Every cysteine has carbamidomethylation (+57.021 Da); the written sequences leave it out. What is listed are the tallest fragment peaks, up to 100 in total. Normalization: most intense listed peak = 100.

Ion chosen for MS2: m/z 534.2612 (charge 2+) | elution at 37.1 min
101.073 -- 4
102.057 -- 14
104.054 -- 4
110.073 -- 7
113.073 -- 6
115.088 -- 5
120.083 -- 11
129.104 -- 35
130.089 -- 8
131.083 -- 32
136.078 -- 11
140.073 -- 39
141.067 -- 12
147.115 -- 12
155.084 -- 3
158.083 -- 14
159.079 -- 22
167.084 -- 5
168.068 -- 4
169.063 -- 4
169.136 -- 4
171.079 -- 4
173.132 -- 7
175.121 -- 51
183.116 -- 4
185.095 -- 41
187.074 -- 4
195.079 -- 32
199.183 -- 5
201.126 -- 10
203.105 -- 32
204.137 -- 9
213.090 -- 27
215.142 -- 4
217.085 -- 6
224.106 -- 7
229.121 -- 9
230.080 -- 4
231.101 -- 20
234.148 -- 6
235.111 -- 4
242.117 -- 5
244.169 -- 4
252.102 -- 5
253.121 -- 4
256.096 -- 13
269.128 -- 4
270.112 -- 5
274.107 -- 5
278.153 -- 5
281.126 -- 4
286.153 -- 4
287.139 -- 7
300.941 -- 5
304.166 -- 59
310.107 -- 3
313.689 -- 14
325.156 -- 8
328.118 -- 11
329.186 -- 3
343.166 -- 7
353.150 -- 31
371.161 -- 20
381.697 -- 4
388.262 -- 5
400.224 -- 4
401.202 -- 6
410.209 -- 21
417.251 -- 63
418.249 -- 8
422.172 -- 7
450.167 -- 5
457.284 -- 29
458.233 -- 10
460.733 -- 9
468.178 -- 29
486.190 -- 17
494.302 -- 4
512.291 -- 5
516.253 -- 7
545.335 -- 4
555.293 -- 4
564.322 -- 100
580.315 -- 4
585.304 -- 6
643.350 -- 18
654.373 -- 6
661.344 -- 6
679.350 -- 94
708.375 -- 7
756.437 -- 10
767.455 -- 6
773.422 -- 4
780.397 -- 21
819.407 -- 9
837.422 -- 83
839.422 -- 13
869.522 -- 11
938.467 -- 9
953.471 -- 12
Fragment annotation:
175.12 y1+ +R
304.17 y2+ +E
417.25 y3+ +I
564.32 y4+ +F
679.35 y5+ +D
780.40 y6+ +T
837.42 y7+ +G
938.47 y8+ +T
231.10 b2+ +ET
286.15 y2-H2O+
287.14 y2-NH3+
400.22 y3-NH3+
661.34 y5-H2O+
381.70 y6-H2O++
819.41 y7-H2O+
410.21 y7-H2O++
460.73 y8-H2O++
213.09 b2-H2O+
270.11 b3-H2O+
371.16 b4-H2O+
486.19 b5-H2O+
102.06 a1+
203.11 a2+
131.08 int. TG-CO
141.07 int. TG-H2O
159.08 int. TG
217.09 int. TD
256.10 int. GTD-H2O
274.11 int. GTD
120.08 immonium F
Peptide: ETGTDFIER - 0.99
Molecular formula: C45H70N12O18
Calculated monoisotopic mass: 1066.4931 Da
Explained intensity: 55%
Bonds covered: 8 of 8
Observed mass: 1066.508 Da

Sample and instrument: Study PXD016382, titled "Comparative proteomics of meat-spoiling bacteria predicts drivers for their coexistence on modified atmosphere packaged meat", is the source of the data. Digestion was done with trypsin. Instrument and fragmentation method: Q Exactive HF-X, HCD.